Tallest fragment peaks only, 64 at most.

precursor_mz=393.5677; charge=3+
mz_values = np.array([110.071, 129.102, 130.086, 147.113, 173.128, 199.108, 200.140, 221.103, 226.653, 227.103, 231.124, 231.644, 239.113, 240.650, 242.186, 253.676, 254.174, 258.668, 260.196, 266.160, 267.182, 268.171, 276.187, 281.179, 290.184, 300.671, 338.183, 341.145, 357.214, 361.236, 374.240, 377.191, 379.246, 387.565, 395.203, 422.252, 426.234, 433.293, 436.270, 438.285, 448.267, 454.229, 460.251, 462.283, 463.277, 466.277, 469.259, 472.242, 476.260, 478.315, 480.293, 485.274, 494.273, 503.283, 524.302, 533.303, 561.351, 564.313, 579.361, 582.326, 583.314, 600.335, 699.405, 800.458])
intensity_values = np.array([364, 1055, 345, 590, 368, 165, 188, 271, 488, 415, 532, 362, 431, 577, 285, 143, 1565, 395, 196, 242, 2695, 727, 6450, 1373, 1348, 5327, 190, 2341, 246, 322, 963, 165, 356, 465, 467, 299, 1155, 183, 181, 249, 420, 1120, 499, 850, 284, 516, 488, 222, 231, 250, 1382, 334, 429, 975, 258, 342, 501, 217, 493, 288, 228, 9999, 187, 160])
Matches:
* LKHTVPENIK | very high, 99%
Modifications: none
Formula: C53H91N15O15
Calculated monoisotopic mass: 1177.6819 Da
Mass error: -0.5 ppm
Bond coverage: 9 of 9
Observed mass: 1177.681 Da
Fragment annotation: 110.07 -> immonium H, 129.10 -> y(1)-H2O, 130.09 -> y(1)-NH3, 147.11 -> y(1), 199.11 -> int PE-CO, 221.10 -> int HT-H2O, 227.10 -> int PE, 231.64 -> b(4)-H2O++, 239.11 -> int HT, 240.65 -> b(4)++, 242.19 -> b(2), 260.20 -> y(2), 266.16 -> int KH, 281.18 -> b(5)-H2O++, 290.18 -> b(5)++, 300.67 -> y(5)++, 338.18 -> int HTV, 341.15 -> int PEN, 357.21 -> y(3)-NH3, 361.24 -> b(3)-H2O, 374.24 -> y(3), 379.25 -> b(3), 387.57 -> p-H2O+++, 454.23 -> int PENI, 460.25 -> b(8)++, 462.28 -> b(4)-H2O, 466.28 -> int KHTV, 469.26 -> y(8)++, 480.29 -> b(4), 485.27 -> y(4)-H2O, 503.28 -> y(4), 524.30 -> y(9)-H2O++, 533.30 -> y(9)++, 561.35 -> b(5)-H2O, 579.36 -> b(5), 582.33 -> y(5)-H2O, 583.31 -> y(5)-NH3, 600.34 -> y(5), 699.41 -> y(6), 800.46 -> y(7)

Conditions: Recorded for this sample: run type: standard. Fragmentation mode: HCD. Sample: chemically synthesised peptides.